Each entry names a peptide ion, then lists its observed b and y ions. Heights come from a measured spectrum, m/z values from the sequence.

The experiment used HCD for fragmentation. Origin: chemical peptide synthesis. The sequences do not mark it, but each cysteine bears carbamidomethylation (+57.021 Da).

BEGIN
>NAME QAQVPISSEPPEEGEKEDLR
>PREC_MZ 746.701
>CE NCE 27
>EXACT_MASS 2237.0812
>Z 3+
m/z  Height  label
175.119  20  y1
200.103  60  b2
288.203  200  y2
328.162  230  b3
427.230  140  b4
488.241  10  y8(2+)
601.288  20  y10(2+)
649.815  350  y11(2+)
714.336  20  y12(2+)
757.852  40  y13(2+)
801.368  150  y14(2+)
846.432  30  y7
857.910  30  y15(2+)
906.437  999  y16(2+)
940.473  10  b9
955.971  110  y17(2+)
975.474  10  y8
1020.000  50  y18(2+)
1201.570  30  y10
1298.622  190  y11
1427.665  20  y12
1601.729  10  y14
END

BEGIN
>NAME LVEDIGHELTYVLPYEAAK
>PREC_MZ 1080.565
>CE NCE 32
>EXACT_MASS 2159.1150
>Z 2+
m/z  Height  label
147.113  110  y1
213.160  160  b2
218.150  160  y2
289.187  230  y3
342.202  50  b3
418.230  160  y4
457.229  210  b4
570.313  30  b5
581.293  50  y5
627.335  50  b6
635.819  20  b11(2+)
678.346  999  y6
685.354  40  b12(2+)
741.896  10  b13(2+)
764.394  180  b7
767.401  80  y13(2+)
791.430  300  y7
795.912  40  y14(2+)
852.454  30  y15(2+)
890.498  110  y8
893.436  310  b8
909.967  30  y16(2+)
974.489  50  y17(2+)
1006.520  180  b9
1007.512  90  b18(2+)
1024.023  10  y18(2+)
1053.562  110  y9
1107.568  120  b10
1154.609  140  y10
1267.693  130  y11
1270.631  170  b11
1369.700  300  b12
1396.736  110  y12
1482.784  290  b13
1533.795  50  y13
1590.816  110  y14
END

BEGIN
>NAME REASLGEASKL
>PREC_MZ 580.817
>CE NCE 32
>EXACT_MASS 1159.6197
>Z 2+
m/z  Height  label
132.102  20  y1
260.197  280  y2
286.151  20  b2
307.666  20  b6(2+)
347.229  130  y3
357.188  10  b3
372.188  50  b7(2+)
407.706  50  b8(2+)
418.266  90  y4
444.220  30  b4
451.222  30  b9(2+)
515.270  50  b10(2+)
557.304  140  b5
604.330  30  y6
614.326  130  b6
743.368  679  b7
814.405  679  b8
901.437  999  b9
1029.532  50  b10
END

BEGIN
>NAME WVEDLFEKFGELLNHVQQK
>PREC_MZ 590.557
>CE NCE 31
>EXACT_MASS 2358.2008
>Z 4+
m/z  Height  label
147.113  402  y1
275.171  264  y2
286.155  500  b2
320.182  389  y5(2+)
377.204  319  y6(2+)
403.230  333  y3
415.198  55  b3
433.746  222  y7(2+)
438.238  28  y11(3+)
480.937  153  y12(3+)
490.288  333  y8(2+)
502.298  541  y4
523.951  55  y13(3+)
530.225  69  b4
554.809  83  y9(2+)
572.974  416  y14(3+)
583.320  555  y10(2+)
610.668  555  y15(3+)
639.357  486  y5
649.011  430  y16(3+)
656.854  819  y11(2+)
692.025  999  y17(3+)
695.686  42  b17(3+)
720.902  500  y12(2+)
725.048  611  y18(3+)
738.372  97  b18(3+)
753.400  666  y6
785.423  389  y13(2+)
858.957  416  y14(2+)
866.484  250  y7
915.499  153  y15(2+)
973.013  291  y16(2+)
979.568  97  y8
1037.534  111  y17(2+)
1165.632  97  y10
1194.583  42  b9
1312.701  97  y11
END

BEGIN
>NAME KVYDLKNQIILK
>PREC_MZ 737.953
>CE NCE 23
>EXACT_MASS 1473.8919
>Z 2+
m/z  Height  label
260.197  333  y2
506.261  333  b4
608.358  333  b10(2+)
624.372  999  y10(2+)
664.900  666  b11(2+)
673.906  999  y11(2+)
1215.710  333  b10
1247.736  333  y10
END